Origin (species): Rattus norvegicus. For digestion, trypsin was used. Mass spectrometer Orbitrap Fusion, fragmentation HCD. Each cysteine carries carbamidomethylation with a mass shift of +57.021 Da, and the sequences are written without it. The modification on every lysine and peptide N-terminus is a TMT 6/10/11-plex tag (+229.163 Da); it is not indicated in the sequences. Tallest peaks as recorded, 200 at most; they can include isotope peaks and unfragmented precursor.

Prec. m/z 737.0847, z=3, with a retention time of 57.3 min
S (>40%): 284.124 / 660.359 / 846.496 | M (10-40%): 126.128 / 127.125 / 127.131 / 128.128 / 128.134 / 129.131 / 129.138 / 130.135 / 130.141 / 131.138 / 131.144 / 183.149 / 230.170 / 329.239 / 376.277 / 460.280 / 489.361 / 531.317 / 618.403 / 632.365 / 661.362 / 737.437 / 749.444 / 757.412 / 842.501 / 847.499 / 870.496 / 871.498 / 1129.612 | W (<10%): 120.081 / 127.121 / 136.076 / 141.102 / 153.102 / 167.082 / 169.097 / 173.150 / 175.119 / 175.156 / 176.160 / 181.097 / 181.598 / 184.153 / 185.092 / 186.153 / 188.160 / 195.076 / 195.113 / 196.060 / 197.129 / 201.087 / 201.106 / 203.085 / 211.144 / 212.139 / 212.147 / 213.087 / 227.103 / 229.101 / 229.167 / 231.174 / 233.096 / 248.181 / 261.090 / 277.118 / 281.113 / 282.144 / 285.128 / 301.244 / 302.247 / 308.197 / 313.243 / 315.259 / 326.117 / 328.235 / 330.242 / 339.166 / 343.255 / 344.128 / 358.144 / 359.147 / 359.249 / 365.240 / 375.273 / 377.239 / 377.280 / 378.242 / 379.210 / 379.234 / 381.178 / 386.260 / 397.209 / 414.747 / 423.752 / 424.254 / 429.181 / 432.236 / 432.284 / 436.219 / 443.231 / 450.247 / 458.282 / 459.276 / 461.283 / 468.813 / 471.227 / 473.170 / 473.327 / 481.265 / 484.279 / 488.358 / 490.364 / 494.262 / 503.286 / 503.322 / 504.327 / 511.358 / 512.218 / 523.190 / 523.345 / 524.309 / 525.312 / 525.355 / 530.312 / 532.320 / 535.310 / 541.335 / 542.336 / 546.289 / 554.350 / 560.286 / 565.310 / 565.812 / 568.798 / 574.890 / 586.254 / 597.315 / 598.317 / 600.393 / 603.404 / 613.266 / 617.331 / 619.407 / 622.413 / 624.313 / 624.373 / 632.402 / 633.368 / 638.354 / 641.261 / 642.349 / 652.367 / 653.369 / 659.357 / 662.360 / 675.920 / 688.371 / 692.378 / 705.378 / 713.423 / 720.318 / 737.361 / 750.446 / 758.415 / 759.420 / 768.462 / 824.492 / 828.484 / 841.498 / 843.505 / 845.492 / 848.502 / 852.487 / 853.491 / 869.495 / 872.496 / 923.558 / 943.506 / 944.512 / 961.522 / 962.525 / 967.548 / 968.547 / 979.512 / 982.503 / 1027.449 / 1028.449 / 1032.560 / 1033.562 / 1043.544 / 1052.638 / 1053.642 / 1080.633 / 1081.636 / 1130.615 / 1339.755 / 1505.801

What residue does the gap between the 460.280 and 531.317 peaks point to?
The distance between the peaks is 71.037, which fits the residue mass of alanine (A), 71.037.

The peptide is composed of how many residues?
It has 16 residues.

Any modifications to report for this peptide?
No, nothing to report.

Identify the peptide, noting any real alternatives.
* VMAEPIPLPADPMELK, probability 0.99

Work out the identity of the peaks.
- 376.277: y1
- 489.361: y2
- 618.403: y3
- 749.444: y4
- 846.496: y5
- 423.752: y5 2+
- 961.522: y6
- 481.265: y6 2+
- 1032.560: y7
- 1129.612: y8
- 565.310: y8 2+
- 1339.755: y10
- 329.239: b1
- 460.280: b2
- 531.317: b3
- 660.359: b4
- 757.412: b5
- 870.496: b6
- 967.548: b7
- 1080.633: b8
- 359.249: y1-NH3
- 600.393: y3-H2O
- 828.484: y5-H2O
- 414.747: y5-H2O 2+
- 943.506: y6-H2O
- 642.349: b4-H2O
- 852.487: b6-H2O
- 301.244: a1
- 432.284: a2
- 503.322: a3
- 632.365: a4
- 842.501: a6
- 1052.638: a8
- 141.102: internal-PA-CO
- 169.097: internal-PA
- 183.149: internal-PI-CO
- 185.092: internal-DP-CO
- 201.087: internal-AE
- 201.106: internal-PM-CO
- 203.085: internal-MA
- 211.144: internal-PI
- 213.087: internal-DP
- 227.103: internal-EP
- 229.101: internal-PM
- 233.096: internal-ME-CO
- 261.090: internal-ME
- 284.124: internal-PAD
- 308.197: internal-PIP
- 344.128: internal-DPM
- 358.144: internal-PME
- 379.234: internal-PLPA
- 381.178: internal-PADP
- 397.209: internal-LPAD
- 429.181: internal-MAEP
- 471.227: internal-PMEL
- 473.170: internal-DPME
- 494.262: internal-PLPAD
- 512.218: internal-PADPM
- 641.261: internal-PADPME
- 230.170: intact tag
- 126.128: reporter
- 127.121: reporter
- 127.125: reporter
- 127.131: reporter
- 128.128: reporter
- 128.134: reporter
- 129.131: reporter
- 129.138: reporter
- 130.135: reporter
- 130.141: reporter
- 131.138: reporter
- 131.144: reporter
- 184.153: internal-PI-CO iso1
- 212.147: internal-PI iso1
- 231.174: intact tag iso1
- 285.128: internal-PAD iso1
- 302.247: a1 iso1
- 330.242: b1 iso1
- 359.147: internal-PME iso1
- 377.280: y1 iso1
- 424.254: y5 2+ iso1
- 461.283: b2 iso1
- 490.364: y2 iso1
- 504.327: a3 iso1
- 532.320: b3 iso1
- 565.812: y8 2+ iso1
- 619.407: y3 iso1
- 633.368: a4 iso1
- 661.362: b4 iso1
- 662.360: b4 iso2
- 750.446: y4 iso1
- 758.415: b5 iso1
- 759.420: b5 iso2
- 843.505: a6 iso1
- 847.499: y5 iso1
- 848.502: y5 iso2
- 853.491: b6-H2O iso1
- 871.498: b6 iso1
- 872.496: b6 iso2
- 944.512: y6-H2O iso1
- 962.525: y6 iso1
- 968.547: b7 iso1
- 1033.562: y7 iso1
- 1053.642: a8 iso1
- 1081.636: b8 iso1
- 1130.615: y8 iso1